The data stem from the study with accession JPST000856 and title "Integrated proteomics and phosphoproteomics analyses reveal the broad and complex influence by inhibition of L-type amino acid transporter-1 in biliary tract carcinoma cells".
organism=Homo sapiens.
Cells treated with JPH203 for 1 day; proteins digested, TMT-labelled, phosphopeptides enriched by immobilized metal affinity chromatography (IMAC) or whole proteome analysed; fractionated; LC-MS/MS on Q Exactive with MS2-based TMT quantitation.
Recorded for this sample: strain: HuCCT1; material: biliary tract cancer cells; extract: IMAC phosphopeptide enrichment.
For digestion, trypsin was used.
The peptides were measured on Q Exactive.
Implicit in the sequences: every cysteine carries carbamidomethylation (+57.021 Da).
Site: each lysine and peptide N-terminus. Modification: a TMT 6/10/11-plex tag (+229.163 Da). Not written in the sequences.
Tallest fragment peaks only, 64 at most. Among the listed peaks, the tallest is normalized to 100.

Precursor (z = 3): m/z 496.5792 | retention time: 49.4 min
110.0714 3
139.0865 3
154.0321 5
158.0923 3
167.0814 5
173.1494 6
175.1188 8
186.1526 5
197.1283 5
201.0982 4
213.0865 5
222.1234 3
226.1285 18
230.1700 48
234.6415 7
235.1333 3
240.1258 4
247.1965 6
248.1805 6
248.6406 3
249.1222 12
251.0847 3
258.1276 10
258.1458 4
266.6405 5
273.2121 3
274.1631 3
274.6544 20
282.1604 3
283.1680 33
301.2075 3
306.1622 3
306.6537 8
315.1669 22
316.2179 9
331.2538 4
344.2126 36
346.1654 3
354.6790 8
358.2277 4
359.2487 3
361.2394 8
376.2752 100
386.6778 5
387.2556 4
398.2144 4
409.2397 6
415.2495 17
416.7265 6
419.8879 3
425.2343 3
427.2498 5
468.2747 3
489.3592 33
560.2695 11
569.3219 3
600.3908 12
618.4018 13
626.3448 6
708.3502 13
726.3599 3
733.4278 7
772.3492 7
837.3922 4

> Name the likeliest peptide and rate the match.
{"NM(ox)S(ph)PDEIK": "99%"}

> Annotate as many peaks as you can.
whole tag 230.1700, a1 316.2179, b1 344.2126, y1-NH3 359.2487, y1 376.2752, b2-CH4SO 427.2498, y2 489.3592, b3-H3PO4 560.2695, y3-H2O 600.3908, y3 618.4018, y4 733.4278, b5-H3PO4 772.3492